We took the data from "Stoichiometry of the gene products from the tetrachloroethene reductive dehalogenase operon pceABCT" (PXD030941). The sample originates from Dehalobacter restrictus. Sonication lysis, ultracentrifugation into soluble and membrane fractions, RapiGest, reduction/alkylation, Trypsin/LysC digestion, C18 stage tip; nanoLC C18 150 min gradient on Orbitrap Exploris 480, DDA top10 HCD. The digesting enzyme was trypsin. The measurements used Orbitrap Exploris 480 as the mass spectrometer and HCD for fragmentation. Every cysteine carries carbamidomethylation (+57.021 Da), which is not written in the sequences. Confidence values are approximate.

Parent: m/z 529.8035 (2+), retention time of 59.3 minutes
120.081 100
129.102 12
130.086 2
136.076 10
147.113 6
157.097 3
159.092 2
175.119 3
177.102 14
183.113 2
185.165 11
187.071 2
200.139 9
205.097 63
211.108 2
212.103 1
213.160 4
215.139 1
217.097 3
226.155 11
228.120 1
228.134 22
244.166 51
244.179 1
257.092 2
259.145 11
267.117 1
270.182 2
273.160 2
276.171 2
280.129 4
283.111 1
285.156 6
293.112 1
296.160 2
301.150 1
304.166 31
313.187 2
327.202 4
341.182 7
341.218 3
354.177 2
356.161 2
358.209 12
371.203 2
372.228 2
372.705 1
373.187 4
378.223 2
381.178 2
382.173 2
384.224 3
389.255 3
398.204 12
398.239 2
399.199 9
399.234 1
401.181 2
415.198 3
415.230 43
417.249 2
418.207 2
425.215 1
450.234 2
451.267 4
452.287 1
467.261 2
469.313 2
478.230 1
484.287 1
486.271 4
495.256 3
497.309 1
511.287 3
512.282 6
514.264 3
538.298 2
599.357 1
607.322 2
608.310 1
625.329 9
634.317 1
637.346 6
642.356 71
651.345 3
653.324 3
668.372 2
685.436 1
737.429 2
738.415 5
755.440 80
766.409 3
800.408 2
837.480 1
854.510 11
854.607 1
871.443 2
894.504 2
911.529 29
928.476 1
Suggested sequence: FGVLNIGNPK
Confidence in the match: very high
PTMs: none
Formula: C49H79N13O13
Calculated monoisotopic mass: 1057.5920 Da
Mass error: +0.4 ppm
Bonds covered: 8 of 9
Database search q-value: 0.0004
Observed mass: 1057.592 Da
Order not shown by the fragments: N5-I6
Marked peaks:
| m/z | ion |
|---|---|
| 120.081 | immonium F |
| 129.102 | y1-18 |
| 130.086 | y1-17 |
| 147.113 | y1 |
| 157.097 | internal-GV |
| 177.102 | a2 |
| 185.165 | internal-VL-28 |
| 200.139 | internal-LN-28 |
| 205.097 | b2 |
| 212.103 | internal-NP |
| 213.160 | internal-VL |
| 226.155 | y2-18 |
| 228.134 | internal-LN |
| 244.166 | y2 |
| 270.182 | internal-GVL |
| 276.171 | a3 |
| 285.156 | internal-NIG |
| 304.166 | b3 |
| 327.202 | internal-VLN |
| 341.182 | y3-17 |
| 341.218 | internal-LNI |
| 358.209 | y3 |
| 378.223 | y7(2+) |
| 384.224 | internal-GVLN |
| 389.255 | a4 |
| 398.204 | y4-17 |
| 398.239 | internal-LNIG |
| 399.199 | internal-NIGN |
| 415.230 | y4 |
| 417.249 | b4 |
| 511.287 | y5-17 |
| 514.264 | b5-17 |
| 625.329 | y6-17 |
| 642.356 | y6 |
| 738.415 | y7-17 |
| 755.440 | y7 |
| 837.480 | y8-17 |
| 854.510 | y8 |
| 894.504 | y9-17 |
| 911.529 | y9 |
Probable second peptide in the scan: EGAYWYLR, 2+, precursor 529.26. Ions: y1 175.119, b2 187.071, y3 451.267, y4 637.346, y5 800.408, y6 871.443